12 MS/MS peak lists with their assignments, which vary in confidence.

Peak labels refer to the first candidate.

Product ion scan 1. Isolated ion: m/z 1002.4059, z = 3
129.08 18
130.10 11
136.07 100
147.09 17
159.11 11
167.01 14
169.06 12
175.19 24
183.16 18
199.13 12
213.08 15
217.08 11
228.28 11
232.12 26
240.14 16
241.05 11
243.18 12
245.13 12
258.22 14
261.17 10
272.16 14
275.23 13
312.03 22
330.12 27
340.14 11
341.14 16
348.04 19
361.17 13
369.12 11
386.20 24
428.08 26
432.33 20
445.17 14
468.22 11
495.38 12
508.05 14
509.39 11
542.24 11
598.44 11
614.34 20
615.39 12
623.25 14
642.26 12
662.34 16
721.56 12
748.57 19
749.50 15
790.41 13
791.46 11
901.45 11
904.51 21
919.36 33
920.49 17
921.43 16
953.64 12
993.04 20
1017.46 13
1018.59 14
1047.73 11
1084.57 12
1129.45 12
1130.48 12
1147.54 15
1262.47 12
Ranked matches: no reliable match
Neutral mass: 3004.196 Da

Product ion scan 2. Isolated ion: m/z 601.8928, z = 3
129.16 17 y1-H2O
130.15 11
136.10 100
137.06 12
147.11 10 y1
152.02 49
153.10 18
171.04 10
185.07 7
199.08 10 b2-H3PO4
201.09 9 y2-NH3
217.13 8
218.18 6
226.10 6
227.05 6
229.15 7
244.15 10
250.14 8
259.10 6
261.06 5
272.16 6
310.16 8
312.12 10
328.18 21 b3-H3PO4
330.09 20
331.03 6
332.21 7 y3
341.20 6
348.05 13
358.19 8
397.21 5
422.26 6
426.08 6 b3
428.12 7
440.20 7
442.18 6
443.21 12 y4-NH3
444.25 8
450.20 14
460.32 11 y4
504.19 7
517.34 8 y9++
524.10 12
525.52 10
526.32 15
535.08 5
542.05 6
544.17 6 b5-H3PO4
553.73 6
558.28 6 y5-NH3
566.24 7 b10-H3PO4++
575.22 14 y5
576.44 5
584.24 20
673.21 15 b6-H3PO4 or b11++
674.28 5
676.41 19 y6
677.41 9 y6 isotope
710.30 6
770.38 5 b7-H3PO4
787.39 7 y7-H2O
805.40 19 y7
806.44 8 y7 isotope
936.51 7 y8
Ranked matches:
1. S[+79.9663]EESEEPMETDQNAK, 0.60
2. SEES[+79.9663]EEPMETDQNAK, 0.40
Neutral mass: 1802.657 Da

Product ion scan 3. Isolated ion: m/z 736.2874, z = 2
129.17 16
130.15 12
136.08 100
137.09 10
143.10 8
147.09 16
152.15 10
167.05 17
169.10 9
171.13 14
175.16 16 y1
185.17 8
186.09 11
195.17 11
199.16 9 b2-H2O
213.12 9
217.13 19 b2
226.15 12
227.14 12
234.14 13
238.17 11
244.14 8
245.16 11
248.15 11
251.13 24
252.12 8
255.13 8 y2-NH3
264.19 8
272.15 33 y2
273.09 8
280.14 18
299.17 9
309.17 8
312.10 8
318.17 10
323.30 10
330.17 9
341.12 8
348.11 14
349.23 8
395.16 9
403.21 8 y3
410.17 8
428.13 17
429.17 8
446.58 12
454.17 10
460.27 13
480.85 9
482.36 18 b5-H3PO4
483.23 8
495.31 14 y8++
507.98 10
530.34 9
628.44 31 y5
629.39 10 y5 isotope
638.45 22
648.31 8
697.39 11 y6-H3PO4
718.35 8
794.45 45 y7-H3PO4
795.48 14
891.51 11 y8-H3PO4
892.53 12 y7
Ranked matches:
1. TDVS[+79.9663]PPS[+79.9663]PQMPR, 0.98
Molecular formula: C55H92N16O25P2S; Neutral mass: 1470.560 Da

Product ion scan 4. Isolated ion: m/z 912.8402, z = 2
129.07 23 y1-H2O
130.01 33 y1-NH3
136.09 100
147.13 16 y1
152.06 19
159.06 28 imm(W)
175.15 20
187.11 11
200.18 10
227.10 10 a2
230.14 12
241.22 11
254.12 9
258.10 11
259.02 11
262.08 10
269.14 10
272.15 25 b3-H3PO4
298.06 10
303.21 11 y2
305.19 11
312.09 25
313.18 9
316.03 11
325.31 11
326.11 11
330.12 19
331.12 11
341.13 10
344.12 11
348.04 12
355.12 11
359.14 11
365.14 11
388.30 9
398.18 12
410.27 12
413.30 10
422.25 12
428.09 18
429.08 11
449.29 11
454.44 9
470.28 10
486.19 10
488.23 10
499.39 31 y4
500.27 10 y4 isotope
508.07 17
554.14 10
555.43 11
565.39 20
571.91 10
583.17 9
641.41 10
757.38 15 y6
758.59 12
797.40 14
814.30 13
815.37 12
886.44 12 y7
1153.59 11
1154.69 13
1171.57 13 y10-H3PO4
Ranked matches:
1. S[+79.9663]SDWSS[+79.9663]EEEEPVRK, 0.25
2. SS[+79.9663]DWSS[+79.9663]EEEEPVRK, 0.25
3. S[+79.9663]SDWS[+79.9663]SEEEEPVRK, 0.15
4. SS[+79.9663]DWS[+79.9663]SEEEEPVRK, 0.15
5. something else, 0.20
Neutral mass: 1823.666 Da

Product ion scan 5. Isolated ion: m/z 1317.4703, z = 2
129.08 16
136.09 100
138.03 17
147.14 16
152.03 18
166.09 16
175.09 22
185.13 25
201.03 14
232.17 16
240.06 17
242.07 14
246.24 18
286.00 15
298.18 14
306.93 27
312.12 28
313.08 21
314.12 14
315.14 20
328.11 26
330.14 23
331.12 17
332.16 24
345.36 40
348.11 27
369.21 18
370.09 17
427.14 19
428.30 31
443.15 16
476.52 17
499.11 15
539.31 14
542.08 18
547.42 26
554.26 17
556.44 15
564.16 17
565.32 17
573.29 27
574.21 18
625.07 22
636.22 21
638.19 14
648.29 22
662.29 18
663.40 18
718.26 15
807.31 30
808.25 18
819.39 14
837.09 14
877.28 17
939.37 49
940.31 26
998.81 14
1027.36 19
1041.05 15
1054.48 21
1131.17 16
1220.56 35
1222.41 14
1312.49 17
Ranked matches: unknown
Neutral mass: 2632.926 Da

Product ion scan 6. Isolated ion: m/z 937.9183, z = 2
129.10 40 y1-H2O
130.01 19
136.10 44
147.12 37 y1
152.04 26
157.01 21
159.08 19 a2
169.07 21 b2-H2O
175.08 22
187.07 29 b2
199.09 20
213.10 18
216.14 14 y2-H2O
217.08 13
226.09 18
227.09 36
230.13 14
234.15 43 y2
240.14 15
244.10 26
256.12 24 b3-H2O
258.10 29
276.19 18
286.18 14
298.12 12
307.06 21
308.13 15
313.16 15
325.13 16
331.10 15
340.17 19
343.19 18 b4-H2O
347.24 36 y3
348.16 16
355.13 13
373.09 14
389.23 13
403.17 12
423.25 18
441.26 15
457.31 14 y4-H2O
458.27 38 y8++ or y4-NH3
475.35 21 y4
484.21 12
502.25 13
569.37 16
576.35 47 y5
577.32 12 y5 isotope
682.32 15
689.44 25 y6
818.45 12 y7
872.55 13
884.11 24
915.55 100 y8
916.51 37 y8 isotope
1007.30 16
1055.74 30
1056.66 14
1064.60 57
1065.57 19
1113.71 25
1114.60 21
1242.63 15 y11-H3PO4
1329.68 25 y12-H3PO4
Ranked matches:
1. VSSSSSES[+79.9663]EPELTQLSK, 0.45
2. VSS[+79.9663]SSSESEPELTQLSK, 0.15
3. VSSSSS[+79.9663]ESEPELTQLSK, 0.10
4. VSSS[+79.9663]SSESEPELTQLSK, 0.10
5. something else, 0.20
Neutral mass: 1873.822 Da

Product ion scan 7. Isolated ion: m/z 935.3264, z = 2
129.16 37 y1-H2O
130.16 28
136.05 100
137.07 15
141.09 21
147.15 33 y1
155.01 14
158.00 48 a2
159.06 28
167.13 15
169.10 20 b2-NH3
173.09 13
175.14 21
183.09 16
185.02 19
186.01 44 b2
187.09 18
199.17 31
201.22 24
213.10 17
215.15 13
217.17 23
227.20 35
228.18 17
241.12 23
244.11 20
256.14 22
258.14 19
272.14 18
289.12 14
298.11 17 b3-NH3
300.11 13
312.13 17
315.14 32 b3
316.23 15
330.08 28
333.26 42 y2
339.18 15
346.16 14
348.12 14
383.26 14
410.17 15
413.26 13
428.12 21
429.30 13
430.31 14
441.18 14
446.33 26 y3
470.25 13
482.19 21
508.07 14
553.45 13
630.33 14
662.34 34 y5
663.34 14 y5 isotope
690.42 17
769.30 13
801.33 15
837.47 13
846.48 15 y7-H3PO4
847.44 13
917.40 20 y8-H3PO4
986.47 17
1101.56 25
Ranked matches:
1. NAEEEDS[+79.9663]AS[+79.9663]DSELWK, 0.90
2. NAEEEDS[+79.9663]ASDS[+79.9663]ELWK, 0.10
Molecular formula: C70H106N18O38P2; Neutral mass: 1868.638 Da

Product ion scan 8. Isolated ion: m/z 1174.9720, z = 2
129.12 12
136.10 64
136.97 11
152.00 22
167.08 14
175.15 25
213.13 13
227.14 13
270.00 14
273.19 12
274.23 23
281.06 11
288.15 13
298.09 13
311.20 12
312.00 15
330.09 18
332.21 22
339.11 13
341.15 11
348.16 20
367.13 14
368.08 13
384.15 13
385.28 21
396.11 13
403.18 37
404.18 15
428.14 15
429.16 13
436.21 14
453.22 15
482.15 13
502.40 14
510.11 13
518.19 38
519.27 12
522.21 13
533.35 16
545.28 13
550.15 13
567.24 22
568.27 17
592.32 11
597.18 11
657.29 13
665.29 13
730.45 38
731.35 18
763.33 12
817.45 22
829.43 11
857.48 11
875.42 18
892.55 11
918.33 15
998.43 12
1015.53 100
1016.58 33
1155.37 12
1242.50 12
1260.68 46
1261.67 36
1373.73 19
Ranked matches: unidentified
Neutral mass: 2347.929 Da

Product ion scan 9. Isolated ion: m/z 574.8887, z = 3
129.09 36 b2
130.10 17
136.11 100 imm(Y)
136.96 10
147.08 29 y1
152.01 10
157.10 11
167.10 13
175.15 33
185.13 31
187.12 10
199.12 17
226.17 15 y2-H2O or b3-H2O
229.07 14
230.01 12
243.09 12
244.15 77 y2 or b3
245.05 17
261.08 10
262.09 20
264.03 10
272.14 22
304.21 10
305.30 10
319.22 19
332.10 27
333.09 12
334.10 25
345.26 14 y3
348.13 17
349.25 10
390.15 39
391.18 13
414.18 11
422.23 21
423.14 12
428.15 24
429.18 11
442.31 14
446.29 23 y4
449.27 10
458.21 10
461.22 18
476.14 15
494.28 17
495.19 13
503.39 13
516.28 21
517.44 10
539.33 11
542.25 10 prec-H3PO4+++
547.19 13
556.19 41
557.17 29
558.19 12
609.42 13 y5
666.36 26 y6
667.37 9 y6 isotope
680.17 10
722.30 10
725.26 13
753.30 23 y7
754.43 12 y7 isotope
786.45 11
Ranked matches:
1. GADNDGSGS[+79.9663]ESGYTTPK, 0.55
2. GADNDGS[+79.9663]GSESGYTTPK, 0.40
Neutral mass: 1721.644 Da

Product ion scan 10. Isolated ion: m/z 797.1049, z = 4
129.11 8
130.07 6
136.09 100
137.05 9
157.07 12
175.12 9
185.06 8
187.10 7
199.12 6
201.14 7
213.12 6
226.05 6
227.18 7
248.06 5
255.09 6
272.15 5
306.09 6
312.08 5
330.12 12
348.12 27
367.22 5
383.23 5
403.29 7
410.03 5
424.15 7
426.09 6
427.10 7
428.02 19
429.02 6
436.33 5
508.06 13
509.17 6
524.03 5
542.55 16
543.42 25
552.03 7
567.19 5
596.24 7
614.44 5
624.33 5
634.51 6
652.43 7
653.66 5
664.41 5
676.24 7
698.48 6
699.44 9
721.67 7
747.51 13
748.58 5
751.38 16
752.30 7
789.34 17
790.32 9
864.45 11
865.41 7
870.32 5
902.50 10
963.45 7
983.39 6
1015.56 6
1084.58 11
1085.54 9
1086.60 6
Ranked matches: no reliable match
Neutral mass: 3184.390 Da

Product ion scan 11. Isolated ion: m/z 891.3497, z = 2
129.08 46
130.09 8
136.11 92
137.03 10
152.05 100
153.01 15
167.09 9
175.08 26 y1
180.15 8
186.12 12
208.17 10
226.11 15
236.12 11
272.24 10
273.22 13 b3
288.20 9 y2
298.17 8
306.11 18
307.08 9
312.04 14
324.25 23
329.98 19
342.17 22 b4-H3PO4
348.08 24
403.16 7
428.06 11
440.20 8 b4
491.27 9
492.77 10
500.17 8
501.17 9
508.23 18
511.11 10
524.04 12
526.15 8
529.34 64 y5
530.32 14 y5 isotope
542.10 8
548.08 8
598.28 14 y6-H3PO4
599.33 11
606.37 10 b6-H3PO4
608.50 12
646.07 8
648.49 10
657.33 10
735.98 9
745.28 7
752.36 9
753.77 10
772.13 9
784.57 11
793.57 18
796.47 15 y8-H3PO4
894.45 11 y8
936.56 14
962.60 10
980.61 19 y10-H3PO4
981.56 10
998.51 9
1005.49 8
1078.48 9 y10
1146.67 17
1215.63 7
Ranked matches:
1. SGKS[+79.9663]PS[+79.9663]PSPTS[+79.9663]PGSLR, 0.85
2. something else, 0.15
Molecular formula: C64H111N20O33P3; Neutral mass: 1780.685 Da

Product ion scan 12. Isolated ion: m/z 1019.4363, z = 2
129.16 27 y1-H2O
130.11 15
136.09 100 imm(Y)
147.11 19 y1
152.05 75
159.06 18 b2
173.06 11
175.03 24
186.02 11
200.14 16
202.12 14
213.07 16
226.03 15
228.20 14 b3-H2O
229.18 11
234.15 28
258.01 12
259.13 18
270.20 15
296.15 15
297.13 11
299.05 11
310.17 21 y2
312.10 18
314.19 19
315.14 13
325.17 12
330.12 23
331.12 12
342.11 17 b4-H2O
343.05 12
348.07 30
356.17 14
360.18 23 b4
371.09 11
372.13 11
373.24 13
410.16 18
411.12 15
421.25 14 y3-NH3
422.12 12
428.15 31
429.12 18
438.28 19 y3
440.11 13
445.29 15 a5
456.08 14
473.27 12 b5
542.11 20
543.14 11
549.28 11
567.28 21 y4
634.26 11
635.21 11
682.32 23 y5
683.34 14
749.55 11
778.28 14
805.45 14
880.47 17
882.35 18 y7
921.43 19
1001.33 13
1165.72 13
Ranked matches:
1. TGSNISGASS[+79.9663]DVSLDEQYK, 0.50
2. TGSNISGAS[+79.9663]SDVSLDEQYK, 0.30
3. TGSNIS[+79.9663]GASSDVSLDEQYK, 0.05
4. TGSNISGASSDVS[+79.9663]LDEQYK, 0.05
Neutral mass: 2036.858 Da

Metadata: Derived from Mus musculus. Instrument used: Orbitrap Fusion Lumos. Fragment tolerance: 0.5 m/z.